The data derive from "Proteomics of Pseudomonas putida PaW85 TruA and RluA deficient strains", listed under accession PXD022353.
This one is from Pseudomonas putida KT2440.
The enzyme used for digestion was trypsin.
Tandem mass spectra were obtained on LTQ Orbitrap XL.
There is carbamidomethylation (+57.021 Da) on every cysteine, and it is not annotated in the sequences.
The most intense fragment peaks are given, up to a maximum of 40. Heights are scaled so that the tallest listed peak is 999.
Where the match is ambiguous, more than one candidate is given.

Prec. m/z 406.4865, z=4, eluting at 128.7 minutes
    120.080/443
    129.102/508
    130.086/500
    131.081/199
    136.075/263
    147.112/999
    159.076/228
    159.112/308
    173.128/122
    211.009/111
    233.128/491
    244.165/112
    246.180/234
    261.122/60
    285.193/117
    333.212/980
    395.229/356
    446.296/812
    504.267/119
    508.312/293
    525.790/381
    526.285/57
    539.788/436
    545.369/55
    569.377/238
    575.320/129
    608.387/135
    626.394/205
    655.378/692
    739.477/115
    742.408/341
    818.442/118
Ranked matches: {"ERYKLPYGAVISVK": 0.90}
Mods: none
Theoretical neutral mass: 1621.9192 Da
Explained intensity: 54%
Bond coverage: 6 of 13
Taxon: Pseudomonas putida
Fragment assignments: 147.11 = y1, 246.18 = y2, 333.21 = y3, 446.30 = y4, 545.37 = y5, 504.27 = b8²⁺, 539.79 = b9²⁺, 129.10 = y1-H2O, 130.09 = y1-NH3, 233.13 = int(PY-CO), 261.12 = int(PY), 136.08 = immonium Y